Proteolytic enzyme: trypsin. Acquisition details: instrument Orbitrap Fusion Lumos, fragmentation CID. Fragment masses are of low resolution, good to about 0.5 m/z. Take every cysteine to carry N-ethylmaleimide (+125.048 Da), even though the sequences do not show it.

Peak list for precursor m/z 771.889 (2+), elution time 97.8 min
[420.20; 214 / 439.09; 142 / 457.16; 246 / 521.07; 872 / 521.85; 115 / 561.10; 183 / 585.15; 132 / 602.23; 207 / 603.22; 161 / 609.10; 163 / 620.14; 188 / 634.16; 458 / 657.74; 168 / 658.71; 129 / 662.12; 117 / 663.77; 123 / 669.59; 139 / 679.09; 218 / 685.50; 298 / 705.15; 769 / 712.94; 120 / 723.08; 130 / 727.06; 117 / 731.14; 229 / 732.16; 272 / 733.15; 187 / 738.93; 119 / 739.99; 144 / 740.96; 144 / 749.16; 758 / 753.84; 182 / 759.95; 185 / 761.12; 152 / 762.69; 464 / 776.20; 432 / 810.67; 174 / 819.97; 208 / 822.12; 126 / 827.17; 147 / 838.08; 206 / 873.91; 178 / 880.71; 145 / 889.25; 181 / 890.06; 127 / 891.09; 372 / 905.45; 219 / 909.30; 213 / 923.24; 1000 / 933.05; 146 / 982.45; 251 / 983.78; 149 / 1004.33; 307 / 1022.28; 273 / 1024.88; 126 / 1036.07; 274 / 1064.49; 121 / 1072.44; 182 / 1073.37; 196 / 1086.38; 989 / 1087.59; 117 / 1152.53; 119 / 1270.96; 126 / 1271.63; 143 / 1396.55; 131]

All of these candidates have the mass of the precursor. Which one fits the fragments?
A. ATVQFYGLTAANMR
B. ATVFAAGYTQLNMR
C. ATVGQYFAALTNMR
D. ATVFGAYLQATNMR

C - ATVGQYFAALTNMR. The number of matched b and y ions is 6 for A, 6 for B, 14 for C and 5 for D.

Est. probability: 99%
Matched peaks:
923.24	y8+
1086.38	y9+
521.07	y4+
705.15	y6+
749.16	b7-H2O+
762.69	parent-H2O++
634.16	y5+
776.20	y7+
1004.33	b10-H2O+
1022.28	b10+
457.16	b5+
420.20	y3+
909.30	b9+
602.23	b6-H2O+
838.08	b8+
620.14	b6+
1271.63	y11+
439.09	b5-H2O+